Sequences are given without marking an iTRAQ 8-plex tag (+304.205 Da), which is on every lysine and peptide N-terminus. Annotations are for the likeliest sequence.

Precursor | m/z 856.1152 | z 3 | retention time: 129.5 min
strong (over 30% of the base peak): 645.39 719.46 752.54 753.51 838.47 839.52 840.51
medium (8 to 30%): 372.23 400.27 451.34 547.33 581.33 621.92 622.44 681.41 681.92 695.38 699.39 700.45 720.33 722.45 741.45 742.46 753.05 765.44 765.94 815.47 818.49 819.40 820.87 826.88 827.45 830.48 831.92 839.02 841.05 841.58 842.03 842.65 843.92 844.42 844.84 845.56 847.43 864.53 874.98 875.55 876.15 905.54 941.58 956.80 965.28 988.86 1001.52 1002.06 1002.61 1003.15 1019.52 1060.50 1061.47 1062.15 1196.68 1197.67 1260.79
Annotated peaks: 547.33 -> y5, 818.49 -> y8 +GTL, 905.54 -> y9 +S, 1019.52 -> y10 +N, 965.28 -> y18^2, 864.53 -> b5, 1060.50 -> b7 +PV, 1260.79 -> b9 +TV, 681.41 -> b10^2 +T, 874.98 -> b13^2 +WNS, 1196.68 -> b20^2
Candidate: GYLPEPVTVTWNSGTLTN[Deamidated]GVR (confidence 0.80)
Neutral mass: 2565.324 Da

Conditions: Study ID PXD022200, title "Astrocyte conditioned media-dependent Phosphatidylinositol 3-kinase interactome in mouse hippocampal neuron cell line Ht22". Sample from Mus musculus. Sample conditions: strain: Ht22; material: cells; extract: PI3K p85 immunoprecipitate; mixed channels: astrocyte conditioned media x3, cell-free media x3, blocking-peptide negative control. Peptides were produced with trypsin as the protease. Run on Orbitrap Fusion, fragmented with CID. Fragment m/z values are accurate only to about 0.5.